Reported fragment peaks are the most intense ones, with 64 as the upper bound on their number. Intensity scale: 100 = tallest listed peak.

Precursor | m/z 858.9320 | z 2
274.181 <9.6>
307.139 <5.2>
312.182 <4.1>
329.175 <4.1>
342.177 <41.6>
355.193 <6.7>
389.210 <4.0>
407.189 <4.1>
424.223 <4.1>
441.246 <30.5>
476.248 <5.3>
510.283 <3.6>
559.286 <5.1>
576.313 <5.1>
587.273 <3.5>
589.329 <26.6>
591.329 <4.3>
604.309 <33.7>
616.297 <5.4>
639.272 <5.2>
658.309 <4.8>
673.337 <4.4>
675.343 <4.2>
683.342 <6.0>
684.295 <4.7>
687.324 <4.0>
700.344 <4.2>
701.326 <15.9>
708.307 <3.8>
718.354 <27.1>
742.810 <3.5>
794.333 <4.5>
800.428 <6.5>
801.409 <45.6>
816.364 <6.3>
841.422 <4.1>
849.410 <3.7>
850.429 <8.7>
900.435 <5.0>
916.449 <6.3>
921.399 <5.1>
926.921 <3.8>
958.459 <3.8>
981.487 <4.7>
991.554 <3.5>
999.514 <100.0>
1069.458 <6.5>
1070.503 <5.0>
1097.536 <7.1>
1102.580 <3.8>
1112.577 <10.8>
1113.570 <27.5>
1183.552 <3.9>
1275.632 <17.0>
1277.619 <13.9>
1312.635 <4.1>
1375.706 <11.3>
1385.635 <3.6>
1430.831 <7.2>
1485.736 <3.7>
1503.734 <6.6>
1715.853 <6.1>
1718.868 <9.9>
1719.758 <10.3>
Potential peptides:
#1 NVQVYNPTPN[+0.9840]SLDVR - firm
PTMs: deamidation on N10; Calculated monoisotopic mass: 1715.8479 Da; Error: +0.9 ppm; Bond coverage: 8 of 14; Taxon: Homo sapiens; Order taken from the database: N1-V2, P7-T8, P9-N10, S11-L12, D13-R15
Annotated peaks:
b(3): 342.18
y(3): 389.21
b(4)-NH3: 424.22
b(4): 441.25
a(5): 576.31
b(5)-NH3: 587.27
y(5): 589.33
b(5): 604.31
y(6)-NH3: 687.32
b(6)-H2O: 700.34
b(6)-NH3: 701.33
b(6): 718.35
y(7): 801.41
prec-NH3^2: 850.43
b(8): 916.45
y(9)-H2O: 981.49
y(9): 999.51
y(10): 1113.57
y(12): 1375.71
y(13)-H2O: 1485.74
y(13): 1503.73

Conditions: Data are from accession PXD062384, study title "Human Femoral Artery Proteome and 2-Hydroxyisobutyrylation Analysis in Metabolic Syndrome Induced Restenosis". The sample originates from Homo sapiens. Protease: trypsin. MS used: timsTOF Pro. Peaks come from MaxQuant's processed lists, in which most multiply charged fragments are given as 1+.